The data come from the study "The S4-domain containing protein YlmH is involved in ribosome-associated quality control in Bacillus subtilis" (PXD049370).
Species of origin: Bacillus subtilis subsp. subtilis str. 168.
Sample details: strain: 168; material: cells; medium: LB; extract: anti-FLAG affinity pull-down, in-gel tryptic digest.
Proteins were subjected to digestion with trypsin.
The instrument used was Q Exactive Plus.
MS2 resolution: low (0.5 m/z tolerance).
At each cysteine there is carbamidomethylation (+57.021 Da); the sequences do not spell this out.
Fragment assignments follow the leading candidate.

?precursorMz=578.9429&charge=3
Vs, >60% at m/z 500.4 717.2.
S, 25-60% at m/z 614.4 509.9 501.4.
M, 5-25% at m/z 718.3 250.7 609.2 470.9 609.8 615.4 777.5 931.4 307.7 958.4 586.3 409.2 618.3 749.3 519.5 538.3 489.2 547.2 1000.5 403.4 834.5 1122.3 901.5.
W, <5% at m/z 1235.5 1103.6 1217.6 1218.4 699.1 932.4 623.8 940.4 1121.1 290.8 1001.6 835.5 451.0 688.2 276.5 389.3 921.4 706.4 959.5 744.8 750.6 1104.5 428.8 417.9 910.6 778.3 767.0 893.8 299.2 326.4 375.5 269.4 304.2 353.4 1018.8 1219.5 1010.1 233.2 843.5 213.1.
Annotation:
304.2 → y2
403.4 → y3
500.4 → y4
250.7 → y4++
614.4 → y5
307.7 → y5++
777.5 → y6
389.3 → y6++
834.5 → y7
417.9 → y7++
921.4 → y8
509.9 → y9++
623.8 → y11++
489.2 → b4
586.3 → b5
717.2 → b6
901.5 → b8
958.4 → b9
1235.5 → b11
618.3 → b11++
1000.5 → y9-H2O
940.4 → b9-H2O
470.9 → b9-H2O++
1103.6 → b10-H2O
1217.6 → b11-H2O
609.2 → b11-H2O++
409.2 → y7-NH3++ or y7-H2O++
501.4 → y4 isotope
615.4 → y5 isotope
718.3 → b6 isotope
778.3 → y6 isotope
835.5 → y7 isotope
959.5 → b9 isotope
1001.6 → y9-H2O isotope
1104.5 → b10-H2O isotope
1218.4 → b11-H2O isotope
Call: YPDLPMPSGYNPVER
Certainty: 99%
Formula: C78H115N19O24S | Monoisotopic mass: 1733.8083 Da | Error: -0.8 ppm | Share of listed intensity explained: 81% | Measured neutral mass: 1733.807 Da | Residues whose order the peaks leave open: Y1-L4, E14-R15